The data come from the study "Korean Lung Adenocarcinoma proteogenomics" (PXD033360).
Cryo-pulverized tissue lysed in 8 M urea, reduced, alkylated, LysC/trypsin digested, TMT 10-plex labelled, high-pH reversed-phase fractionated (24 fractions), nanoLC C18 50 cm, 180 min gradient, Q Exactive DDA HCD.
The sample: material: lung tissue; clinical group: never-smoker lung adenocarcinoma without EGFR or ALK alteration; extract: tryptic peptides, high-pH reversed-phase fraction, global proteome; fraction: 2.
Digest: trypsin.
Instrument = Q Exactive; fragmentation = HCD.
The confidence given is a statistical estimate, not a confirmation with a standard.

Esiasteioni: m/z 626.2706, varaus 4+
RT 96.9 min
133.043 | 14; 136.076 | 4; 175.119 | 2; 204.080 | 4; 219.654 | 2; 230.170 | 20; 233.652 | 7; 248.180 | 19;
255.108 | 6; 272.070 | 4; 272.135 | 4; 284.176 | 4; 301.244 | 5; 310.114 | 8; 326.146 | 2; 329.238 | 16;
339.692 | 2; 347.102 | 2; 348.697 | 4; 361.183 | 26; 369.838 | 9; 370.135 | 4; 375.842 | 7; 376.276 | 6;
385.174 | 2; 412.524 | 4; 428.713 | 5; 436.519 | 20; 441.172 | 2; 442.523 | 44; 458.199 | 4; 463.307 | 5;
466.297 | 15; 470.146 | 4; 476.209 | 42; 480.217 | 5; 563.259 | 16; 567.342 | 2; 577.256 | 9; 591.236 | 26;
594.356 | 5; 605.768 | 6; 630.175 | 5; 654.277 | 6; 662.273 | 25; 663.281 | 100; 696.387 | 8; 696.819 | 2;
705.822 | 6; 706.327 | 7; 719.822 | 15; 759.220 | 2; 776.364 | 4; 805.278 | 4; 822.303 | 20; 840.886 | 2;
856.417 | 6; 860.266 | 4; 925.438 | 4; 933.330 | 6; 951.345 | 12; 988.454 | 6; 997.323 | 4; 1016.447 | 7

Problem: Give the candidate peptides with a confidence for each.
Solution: [+229.1629]-VHTEC[+57.0215]C[+57.0215]HGDLLEC[+57.0215]ADDRAD
Certainty: 0.99

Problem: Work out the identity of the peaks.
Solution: imm(C(cam)) at 133.043, cleaved tag at 230.170, b2++ at 233.652, int. DR at 272.135, b3++ at 284.176, a1 at 301.244, int. HGD at 310.114, b1 at 329.238, b4-H2O++ at 339.692, int. C[+57.0215]AD at 347.102, b4++ at 348.697, y3 at 361.183, b7+++ at 385.174, b5++ at 428.713, b9+++ at 442.523, y4-H2O at 458.199, b2 at 466.297, int. C[+57.0215]HGD at 470.146, y4 at 476.209, b10+++ at 480.217, b3 at 567.342, b7++ at 577.256, y5 at 591.236, b8++ at 605.768, b9-H2O++ at 654.277, y6 at 662.273, b9++ at 663.281, b4 at 696.387, b10++ at 719.822, b11++ at 776.364, y7-NH3 at 805.278, y7 at 822.303, b12++ at 840.886, b5 at 856.417, y8-H2O at 933.330, y8 at 951.345, a6 at 988.454, b6 at 1016.447

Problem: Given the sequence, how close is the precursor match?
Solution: By calculation the m/z is 626.2716, which means an error of -1.6 ppm.

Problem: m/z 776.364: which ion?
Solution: m/z 776.364 is due to b11++, that is, the first 11 residues (VHTECCHGDLL), charge 2+.